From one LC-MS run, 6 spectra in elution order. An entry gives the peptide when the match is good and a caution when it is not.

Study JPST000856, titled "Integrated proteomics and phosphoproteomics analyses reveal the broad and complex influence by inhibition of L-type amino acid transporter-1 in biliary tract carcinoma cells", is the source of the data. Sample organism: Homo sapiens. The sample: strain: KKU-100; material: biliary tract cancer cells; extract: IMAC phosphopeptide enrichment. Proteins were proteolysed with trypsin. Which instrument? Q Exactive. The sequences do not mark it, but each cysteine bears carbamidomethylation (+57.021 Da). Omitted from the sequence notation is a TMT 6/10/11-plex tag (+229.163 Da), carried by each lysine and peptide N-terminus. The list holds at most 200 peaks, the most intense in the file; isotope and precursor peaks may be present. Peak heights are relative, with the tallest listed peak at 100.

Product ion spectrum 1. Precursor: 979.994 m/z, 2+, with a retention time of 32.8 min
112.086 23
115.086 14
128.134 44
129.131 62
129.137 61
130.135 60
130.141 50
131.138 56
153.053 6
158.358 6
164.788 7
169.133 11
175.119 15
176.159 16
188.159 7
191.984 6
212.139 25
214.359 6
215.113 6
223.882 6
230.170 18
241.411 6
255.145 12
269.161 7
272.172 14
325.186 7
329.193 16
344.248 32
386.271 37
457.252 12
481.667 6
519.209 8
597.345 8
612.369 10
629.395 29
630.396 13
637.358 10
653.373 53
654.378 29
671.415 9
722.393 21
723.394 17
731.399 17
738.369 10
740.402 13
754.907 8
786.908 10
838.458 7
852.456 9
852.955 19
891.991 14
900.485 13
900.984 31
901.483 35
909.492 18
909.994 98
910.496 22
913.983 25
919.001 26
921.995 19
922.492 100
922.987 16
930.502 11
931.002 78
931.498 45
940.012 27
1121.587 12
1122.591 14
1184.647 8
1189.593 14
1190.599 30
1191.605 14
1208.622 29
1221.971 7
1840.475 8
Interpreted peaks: 112.086 [R-NH3 immonium], 128.134 [reporter ion], 129.131 [reporter ion], 129.137 [reporter ion], 130.135 [reporter ion], 130.141 [reporter ion], 131.138 [reporter ion], 175.119 [y1], 230.170 [tag ion], 255.145 [y2-NH3], 272.172 [y2], 325.186 [internal PVQ], 329.193 [y3], 386.271 [b1], 457.252 [y4], 653.373 [y6], 654.378 [y6+i], 671.415 [b3], 722.393 [y7-H3PO4], 723.394 [y7-H3PO4+i], 930.502 [precursor-H3PO4^2], 931.002 [precursor-H3PO4^2+i], 931.498 [precursor-H3PO4^2+2i], 1121.587 [b8-NH3], 1122.591 [b8-NH3+i], 1189.593 [y12-H3PO4], 1190.599 [y12-H3PO4+i], 1191.605 [y12-H3PO4+2i]
Rank 1: RERPSGPES[Phospho]PVQGPR picked at isotope +1 (95%)
Formula: C76[13C]4H134N26[15N]O28P
Calculated monoisotopic mass: 1956.9734 Da
Share of listed intensity explained: 50%

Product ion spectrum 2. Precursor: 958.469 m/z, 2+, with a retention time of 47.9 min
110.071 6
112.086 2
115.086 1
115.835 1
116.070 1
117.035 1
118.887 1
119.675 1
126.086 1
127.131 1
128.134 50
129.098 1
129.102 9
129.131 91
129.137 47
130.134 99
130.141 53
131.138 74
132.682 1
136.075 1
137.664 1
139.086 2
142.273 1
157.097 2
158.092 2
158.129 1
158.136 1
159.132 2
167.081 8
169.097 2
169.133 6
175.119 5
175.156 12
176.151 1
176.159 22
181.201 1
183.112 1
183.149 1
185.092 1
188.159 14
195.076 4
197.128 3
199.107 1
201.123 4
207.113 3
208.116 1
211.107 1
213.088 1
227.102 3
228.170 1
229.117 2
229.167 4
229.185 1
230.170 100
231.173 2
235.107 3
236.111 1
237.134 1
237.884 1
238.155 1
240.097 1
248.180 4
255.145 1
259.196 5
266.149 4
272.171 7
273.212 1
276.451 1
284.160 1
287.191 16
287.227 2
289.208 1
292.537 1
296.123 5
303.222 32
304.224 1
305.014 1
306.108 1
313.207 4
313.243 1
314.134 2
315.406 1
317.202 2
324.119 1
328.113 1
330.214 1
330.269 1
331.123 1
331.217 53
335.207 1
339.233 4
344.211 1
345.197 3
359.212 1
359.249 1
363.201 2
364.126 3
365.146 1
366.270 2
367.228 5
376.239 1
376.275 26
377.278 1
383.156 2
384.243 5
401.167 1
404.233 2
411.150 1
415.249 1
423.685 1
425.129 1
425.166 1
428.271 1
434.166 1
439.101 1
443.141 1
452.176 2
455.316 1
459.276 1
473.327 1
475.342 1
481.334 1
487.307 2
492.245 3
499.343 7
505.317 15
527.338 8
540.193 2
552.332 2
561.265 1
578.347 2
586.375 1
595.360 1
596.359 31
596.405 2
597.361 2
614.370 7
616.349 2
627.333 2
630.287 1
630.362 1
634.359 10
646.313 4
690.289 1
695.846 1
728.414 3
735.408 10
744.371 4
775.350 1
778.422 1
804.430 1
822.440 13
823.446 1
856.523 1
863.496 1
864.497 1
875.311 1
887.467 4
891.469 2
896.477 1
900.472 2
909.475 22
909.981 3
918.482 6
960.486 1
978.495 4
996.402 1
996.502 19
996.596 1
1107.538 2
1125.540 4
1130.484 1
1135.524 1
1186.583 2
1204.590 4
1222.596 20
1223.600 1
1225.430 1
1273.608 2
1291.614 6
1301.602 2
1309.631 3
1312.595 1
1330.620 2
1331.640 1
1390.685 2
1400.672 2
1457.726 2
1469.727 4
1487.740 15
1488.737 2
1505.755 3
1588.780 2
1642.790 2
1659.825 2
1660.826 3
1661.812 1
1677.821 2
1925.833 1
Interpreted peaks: 127.131 [reporter ion], 128.134 [reporter ion], 129.131 [reporter ion], 129.137 [reporter ion], 130.134 [reporter ion], 130.141 [reporter ion], 131.138 [reporter ion], 169.133 [internal PV-CO], 197.128 [internal PV], 199.107 [internal PE-CO], 227.102 [internal PE], 230.170 [tag ion], 231.173 [tag ion+i], 296.123 [internal PES-H2O], 303.222 [a1], 304.224 [a1+i], 314.134 [internal PES], 331.217 [b1], 359.249 [y1-NH3], 364.126 [internal PVS[Phospho]], 376.275 [y1], 377.278 [y1+i], 401.167 [internal PESS], 428.271 [b2], 487.307 [y2-H2O], 499.343 [a3], 505.317 [y2], 527.338 [b3], 596.359 [b4-H3PO4], 597.361 [b4-H3PO4+i], 616.349 [y3-H2O], 634.359 [y3], 646.313 [y10-H3PO4^2], 695.846 [y11-H3PO4^2], 735.408 [y4], 744.371 [y12-H3PO4^2], 804.430 [y5-H2O], 822.440 [y5], 823.446 [y5+i], 909.475 [y6], 978.495 [y7-H2O], 996.502 [y7], 1107.538 [y8-H2O], 1125.540 [y8], 1204.590 [y9-H2O], 1222.596 [y9], 1223.600 [y9+i], 1291.614 [y10-H3PO4], 1390.685 [y11-H3PO4], 1487.740 [y12-H3PO4], 1488.737 [y12-H3PO4+i]
Rank 1: TPVS[Phospho]PESSSTEEK (98%)
Formula: C72[13C]8H133N16[15N]2O33P
Calculated monoisotopic mass: 1914.9229 Da
Share of listed intensity explained: 72%
Termini: one end was not made by the enzyme

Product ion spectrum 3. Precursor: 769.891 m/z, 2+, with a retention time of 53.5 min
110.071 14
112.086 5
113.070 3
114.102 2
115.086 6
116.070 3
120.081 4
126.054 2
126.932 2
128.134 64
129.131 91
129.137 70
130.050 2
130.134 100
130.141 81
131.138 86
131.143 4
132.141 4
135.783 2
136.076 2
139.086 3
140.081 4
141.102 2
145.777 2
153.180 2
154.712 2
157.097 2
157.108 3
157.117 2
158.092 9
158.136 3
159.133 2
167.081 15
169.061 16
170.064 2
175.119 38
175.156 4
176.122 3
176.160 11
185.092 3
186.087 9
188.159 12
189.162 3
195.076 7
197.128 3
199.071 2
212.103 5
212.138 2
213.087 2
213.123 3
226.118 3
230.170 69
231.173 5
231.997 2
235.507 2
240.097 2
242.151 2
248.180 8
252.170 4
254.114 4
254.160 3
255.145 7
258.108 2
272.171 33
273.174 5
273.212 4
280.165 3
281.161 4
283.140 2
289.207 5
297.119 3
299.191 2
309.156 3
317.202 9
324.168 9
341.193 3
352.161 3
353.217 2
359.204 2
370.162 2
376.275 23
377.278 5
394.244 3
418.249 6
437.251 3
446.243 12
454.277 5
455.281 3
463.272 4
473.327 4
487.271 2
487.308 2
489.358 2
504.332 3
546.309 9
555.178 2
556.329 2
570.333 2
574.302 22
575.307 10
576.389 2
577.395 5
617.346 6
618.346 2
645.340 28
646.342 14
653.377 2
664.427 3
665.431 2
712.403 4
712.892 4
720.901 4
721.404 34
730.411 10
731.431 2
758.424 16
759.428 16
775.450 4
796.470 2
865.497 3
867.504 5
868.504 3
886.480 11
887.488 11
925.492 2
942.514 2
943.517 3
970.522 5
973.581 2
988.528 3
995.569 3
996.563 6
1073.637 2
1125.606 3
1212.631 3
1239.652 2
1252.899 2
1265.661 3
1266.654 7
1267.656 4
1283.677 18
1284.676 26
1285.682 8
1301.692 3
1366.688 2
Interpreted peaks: 112.086 [R-NH3 immonium], 128.134 [reporter ion], 129.131 [reporter ion], 129.137 [reporter ion], 130.134 [reporter ion], 130.141 [reporter ion], 131.138 [reporter ion], 131.143 [reporter ion], 132.141 [reporter ion+i], 157.108 [y1-H2O], 158.092 [y1-NH3], 175.119 [y1], 176.122 [y1+i], 230.170 [tag ion], 231.173 [tag ion+i], 254.160 [y2-H2O], 255.145 [y2-NH3], 272.171 [y2], 273.174 [y2+i], 289.207 [a1], 317.202 [b1], 341.193 [y3-H3PO4], 418.249 [a2], 446.243 [b2], 454.277 [y4-H3PO4], 455.281 [y4-H3PO4+i], 546.309 [a3], 574.302 [b3], 575.307 [b3+i], 617.346 [a4], 618.346 [a4+i], 645.340 [b4], 646.342 [b4+i], 720.901 [precursor-H3PO4^2], 758.424 [b5], 759.428 [b5+i], 796.470 [y7-H3PO4], 867.504 [y8-H3PO4], 868.504 [y8-H3PO4+i], 886.480 [b6], 887.488 [b6+i], 995.569 [y9-H3PO4]
Rank 1: SEQALQTLS[Phospho]PR (98%)
Formula: C59[13C]4H109N17[15N]O24P
Calculated monoisotopic mass: 1537.7704 Da
Share of listed intensity explained: 65%
Termini: one end was not made by the enzyme

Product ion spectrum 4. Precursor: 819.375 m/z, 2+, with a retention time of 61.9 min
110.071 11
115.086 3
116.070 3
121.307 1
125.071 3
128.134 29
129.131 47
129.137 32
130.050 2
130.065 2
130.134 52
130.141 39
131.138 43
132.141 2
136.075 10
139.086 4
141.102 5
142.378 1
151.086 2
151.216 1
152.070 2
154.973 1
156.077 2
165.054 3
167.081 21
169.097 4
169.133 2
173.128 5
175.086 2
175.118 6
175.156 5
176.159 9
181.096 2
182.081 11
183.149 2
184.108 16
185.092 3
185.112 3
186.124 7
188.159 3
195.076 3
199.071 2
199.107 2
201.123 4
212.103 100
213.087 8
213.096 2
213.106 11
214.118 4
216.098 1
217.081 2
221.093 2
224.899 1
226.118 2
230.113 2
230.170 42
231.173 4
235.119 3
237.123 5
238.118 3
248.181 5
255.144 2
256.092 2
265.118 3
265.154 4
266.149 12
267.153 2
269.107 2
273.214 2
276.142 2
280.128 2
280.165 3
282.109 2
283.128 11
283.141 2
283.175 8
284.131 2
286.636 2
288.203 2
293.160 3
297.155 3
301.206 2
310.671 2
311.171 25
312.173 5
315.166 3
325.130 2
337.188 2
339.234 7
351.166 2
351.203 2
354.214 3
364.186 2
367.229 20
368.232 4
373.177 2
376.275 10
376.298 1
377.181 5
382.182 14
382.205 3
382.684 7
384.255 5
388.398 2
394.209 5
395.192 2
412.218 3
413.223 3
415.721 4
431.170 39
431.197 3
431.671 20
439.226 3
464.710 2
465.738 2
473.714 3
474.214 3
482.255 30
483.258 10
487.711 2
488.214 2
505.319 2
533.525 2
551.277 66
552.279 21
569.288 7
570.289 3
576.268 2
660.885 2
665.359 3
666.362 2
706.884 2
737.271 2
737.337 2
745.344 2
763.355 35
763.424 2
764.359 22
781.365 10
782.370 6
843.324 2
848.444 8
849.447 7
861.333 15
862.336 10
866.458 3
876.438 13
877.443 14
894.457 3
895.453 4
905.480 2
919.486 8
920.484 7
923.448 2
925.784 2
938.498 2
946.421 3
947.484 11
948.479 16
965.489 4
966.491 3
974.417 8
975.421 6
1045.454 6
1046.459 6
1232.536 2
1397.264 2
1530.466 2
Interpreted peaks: 110.071 [H immonium], 128.134 [reporter ion], 129.131 [reporter ion], 129.137 [reporter ion], 130.134 [reporter ion], 130.141 [reporter ion], 131.138 [reporter ion], 132.141 [reporter ion+i], 136.075 [Y immonium], 182.081 [y1], 230.170 [tag ion], 231.173 [tag ion+i], 265.118 [y2-H2O], 283.128 [y2], 283.141 [internal APN], 284.131 [y2+i], 297.155 [internal NVT-H2O], 311.171 [internal PNV], 312.173 [internal PNV+i], 315.166 [internal NVT], 339.234 [a1], 364.186 [y3-H2O], 367.229 [b1], 368.232 [b1+i], 382.205 [internal APNV], 412.218 [internal PNVT], 482.255 [b2], 483.258 [b2+i], 487.711 [b6^2], 488.214 [b6^2+i], 551.277 [b3-H3PO4], 552.279 [b3-H3PO4+i], 576.268 [y5-NH3], 763.355 [b5-H3PO4], 764.359 [b5-H3PO4+i], 843.324 [b5-H2O], 861.333 [b5], 862.336 [b5+i], 876.438 [b6-H3PO4], 877.443 [b6-H3PO4+i], 946.421 [a6], 947.484 [b7-H3PO4], 974.417 [b6], 975.421 [b6+i], 1045.454 [b7], 1046.459 [b7+i]
Rank 1: HDS[Phospho]PDLAPNVTY (99%)
Formula: C66[13C]4H106N16[15N]O26P
Calculated monoisotopic mass: 1636.7337 Da
Share of listed intensity explained: 53%
Termini: one end was not made by the enzyme

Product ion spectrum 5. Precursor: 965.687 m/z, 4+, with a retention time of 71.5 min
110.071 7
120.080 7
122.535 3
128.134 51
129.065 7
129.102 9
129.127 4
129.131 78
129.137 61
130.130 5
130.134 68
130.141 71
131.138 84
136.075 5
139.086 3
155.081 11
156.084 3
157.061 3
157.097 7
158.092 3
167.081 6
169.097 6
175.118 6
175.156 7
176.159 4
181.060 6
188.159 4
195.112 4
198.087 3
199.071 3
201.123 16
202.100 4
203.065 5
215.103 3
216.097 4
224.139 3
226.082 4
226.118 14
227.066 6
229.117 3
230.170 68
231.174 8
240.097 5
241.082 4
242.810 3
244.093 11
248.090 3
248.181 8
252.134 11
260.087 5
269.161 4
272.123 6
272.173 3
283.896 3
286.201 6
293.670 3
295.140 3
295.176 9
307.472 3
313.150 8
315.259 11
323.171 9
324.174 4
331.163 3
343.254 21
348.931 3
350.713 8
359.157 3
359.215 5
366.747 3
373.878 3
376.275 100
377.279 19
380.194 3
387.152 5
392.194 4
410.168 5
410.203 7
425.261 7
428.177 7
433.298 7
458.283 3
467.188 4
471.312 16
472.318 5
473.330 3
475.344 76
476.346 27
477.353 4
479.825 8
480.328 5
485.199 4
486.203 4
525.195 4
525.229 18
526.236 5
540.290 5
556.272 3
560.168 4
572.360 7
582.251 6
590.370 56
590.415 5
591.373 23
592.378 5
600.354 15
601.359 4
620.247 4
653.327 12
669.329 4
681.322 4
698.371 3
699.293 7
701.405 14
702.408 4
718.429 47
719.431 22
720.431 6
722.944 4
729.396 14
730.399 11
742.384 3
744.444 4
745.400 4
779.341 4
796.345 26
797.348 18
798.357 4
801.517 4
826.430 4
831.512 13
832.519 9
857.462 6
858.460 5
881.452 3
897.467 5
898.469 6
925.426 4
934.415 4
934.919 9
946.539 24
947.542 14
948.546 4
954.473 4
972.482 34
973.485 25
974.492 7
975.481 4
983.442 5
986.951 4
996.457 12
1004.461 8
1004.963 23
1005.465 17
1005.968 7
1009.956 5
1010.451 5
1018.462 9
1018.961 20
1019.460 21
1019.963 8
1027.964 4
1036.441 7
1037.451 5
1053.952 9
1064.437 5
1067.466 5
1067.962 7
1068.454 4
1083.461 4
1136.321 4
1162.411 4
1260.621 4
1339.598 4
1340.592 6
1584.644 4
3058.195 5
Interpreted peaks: 128.134 [reporter ion], 129.065 [internal AG], 129.102 [internal GV-CO], 129.127 [reporter ion], 129.131 [reporter ion], 129.137 [reporter ion], 130.130 [reporter ion], 130.134 [reporter ion], 130.141 [reporter ion], 131.138 [reporter ion], 155.081 [internal GP], 156.084 [internal GP+i], 157.097 [internal GV], 169.097 [internal PA], 195.112 [internal PP], 198.087 [internal GAS-H2O], 201.123 [internal DI-CO], 203.065 [internal SD], 215.103 [internal VD], 216.097 [internal GAS], 226.118 [internal AGP], 229.117 [internal DI], 230.170 [tag ion], 231.174 [tag ion+i], 244.093 [internal QD], 252.134 [internal PPG], 260.087 [internal SDG], 272.123 [internal DGV], 313.150 [internal PGAS], 315.259 [a1], 323.171 [internal GPAP], 324.174 [internal GPAP+i], 343.254 [b1], 350.713 [y4-H2O^2], 359.157 [internal SDGV], 376.275 [y1], 377.279 [y1+i], 387.152 [internal QEE], 410.203 [internal PPGAS], 428.177 [internal PGASD], 471.312 [b2], 472.318 [b2+i], 475.344 [y2], 476.346 [y2+i], 477.353 [y2+2i], 485.199 [internal PGASDG], 525.229 [internal PPGASD], 526.236 [internal PPGASD+i], 572.360 [a3], 590.370 [y3], 591.373 [y3+i], 592.378 [y3+2i], 600.354 [b3], 601.359 [b3+i], 701.405 [y4-NH3], 702.408 [y4-NH3+i], 718.429 [y4], 719.431 [y4+i], 720.431 [y4+2i], 729.396 [b4], 730.399 [b4+i], 831.512 [y5], 832.519 [y5+i], 857.462 [b5], 858.460 [b5+i], 946.539 [y6], 947.542 [y6+i], 948.546 [y6+2i], 954.473 [b6-H2O], 972.482 [b6], 973.485 [b6+i], 974.492 [b6+2i]
Rank 1: LQEEQDGGS[Phospho]S[Phospho]DEDRAGPAPPGASDGVDIQDVK picked at isotope +2 (60%); or LQEEQDGGS[Phospho]SDEDRAGPAPPGAS[Phospho]DGVDIQDVK picked at isotope +2 (20%); or LQEEQDGGSS[Phospho]DEDRAGPAPPGAS[Phospho]DGVDIQDVK picked at isotope +2 (10%)
The site of the modification is ambiguous.

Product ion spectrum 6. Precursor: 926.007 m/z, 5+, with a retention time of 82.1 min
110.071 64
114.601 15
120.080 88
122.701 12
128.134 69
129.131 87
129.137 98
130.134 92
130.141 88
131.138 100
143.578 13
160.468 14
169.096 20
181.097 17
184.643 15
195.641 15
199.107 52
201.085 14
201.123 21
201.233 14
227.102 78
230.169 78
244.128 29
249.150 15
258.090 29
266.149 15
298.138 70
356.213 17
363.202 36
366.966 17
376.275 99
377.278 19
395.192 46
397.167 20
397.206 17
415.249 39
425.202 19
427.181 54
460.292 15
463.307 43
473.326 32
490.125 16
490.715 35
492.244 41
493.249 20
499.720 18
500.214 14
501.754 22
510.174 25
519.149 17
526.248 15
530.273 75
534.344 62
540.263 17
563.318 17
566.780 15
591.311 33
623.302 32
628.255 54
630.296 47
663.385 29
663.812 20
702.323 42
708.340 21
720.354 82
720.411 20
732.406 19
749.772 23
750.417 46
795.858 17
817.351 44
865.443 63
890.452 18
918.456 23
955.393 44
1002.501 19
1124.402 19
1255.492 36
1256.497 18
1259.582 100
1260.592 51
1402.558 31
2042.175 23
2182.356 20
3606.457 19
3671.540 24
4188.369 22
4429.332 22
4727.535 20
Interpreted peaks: 110.071 [H immonium], 120.080 [F immonium], 128.134 [reporter ion], 129.131 [reporter ion], 129.137 [reporter ion], 130.134 [reporter ion], 130.141 [reporter ion], 131.138 [reporter ion], 230.169 [tag ion], 266.149 [internal PPA], 298.138 [internal PAE], 363.202 [internal PPPA], 376.275 [y1], 377.278 [y1+i], 395.192 [internal PPAE], 397.206 [internal PAEV], 415.249 [b2], 427.181 [internal PEAE], 463.307 [y2], 492.244 [internal PPPAE], 493.249 [internal PPPAE+i], 501.754 [y7^2], 510.174 [internal PCHD], 526.248 [internal PAEVE], 530.273 [b3], 534.344 [y3], 540.263 [internal PEAEL], 591.311 [internal PPPAEV], 623.302 [internal PPAEVE], 630.296 [y9^2], 663.385 [y4], 702.323 [b5], 732.406 [y5-H2O], 750.417 [y5], 817.351 [b6], 865.443 [y6], 1002.501 [y7], 1124.402 [b9-H2O], 1259.582 [y9], 1260.592 [y9+i], 3606.457 [b32-H2O]
Rank 1: GQN[Deamidated]GDDS[Phospho]SAGGDFPPPAEVEPT[Phospho]PEAELLAQPCHDSEASK (90%)
Formula: C183[13C]8H293N47[15N]2O78P2S
Calculated monoisotopic mass: 4624.9872 Da
Share of listed intensity explained: 64%